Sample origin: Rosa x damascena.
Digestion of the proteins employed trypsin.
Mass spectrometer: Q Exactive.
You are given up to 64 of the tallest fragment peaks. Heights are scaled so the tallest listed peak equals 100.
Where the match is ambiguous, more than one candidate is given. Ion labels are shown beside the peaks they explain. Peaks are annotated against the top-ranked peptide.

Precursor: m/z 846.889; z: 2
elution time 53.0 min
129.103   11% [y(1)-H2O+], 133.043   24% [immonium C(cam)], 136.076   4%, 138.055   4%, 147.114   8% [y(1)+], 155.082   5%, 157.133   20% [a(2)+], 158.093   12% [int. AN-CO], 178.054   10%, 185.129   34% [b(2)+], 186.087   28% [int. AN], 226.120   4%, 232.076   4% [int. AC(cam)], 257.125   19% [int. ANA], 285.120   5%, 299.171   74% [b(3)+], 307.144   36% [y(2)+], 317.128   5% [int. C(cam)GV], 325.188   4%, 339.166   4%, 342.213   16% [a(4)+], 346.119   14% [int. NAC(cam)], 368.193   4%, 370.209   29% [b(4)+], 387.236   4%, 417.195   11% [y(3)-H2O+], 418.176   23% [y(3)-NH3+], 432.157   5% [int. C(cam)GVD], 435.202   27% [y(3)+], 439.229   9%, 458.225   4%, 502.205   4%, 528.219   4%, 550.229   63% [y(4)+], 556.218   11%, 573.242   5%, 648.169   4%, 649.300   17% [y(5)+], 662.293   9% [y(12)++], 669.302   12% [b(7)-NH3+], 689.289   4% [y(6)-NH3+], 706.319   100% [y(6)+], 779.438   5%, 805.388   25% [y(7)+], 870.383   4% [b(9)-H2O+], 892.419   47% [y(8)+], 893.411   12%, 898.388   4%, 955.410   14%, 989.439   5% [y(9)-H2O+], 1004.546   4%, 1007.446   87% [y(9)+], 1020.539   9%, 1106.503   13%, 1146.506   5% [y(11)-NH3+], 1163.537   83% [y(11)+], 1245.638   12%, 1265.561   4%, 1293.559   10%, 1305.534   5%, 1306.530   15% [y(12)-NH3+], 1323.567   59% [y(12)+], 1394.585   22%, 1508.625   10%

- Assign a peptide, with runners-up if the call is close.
  IANAC(cam)GVDSVGVDQC(cam)K
Probability correct: 0.99

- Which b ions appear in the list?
  b2, b3 and b4.

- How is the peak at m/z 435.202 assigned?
  m/z 435.202: y(3)+, the last 3 residues (QCK), charge 1+.

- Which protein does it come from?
  Putative bifunctional inhibitor/plant lipid transfer protein/seed storage helical (RchiOBHm_Chr7g0202051, A0A2P6P849, Rosa chinensis), residues 89 to 104.

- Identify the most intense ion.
  What appears at m/z 706.319 is y(6)+, namely the last 6 residues (GVDQCK), charge 1+.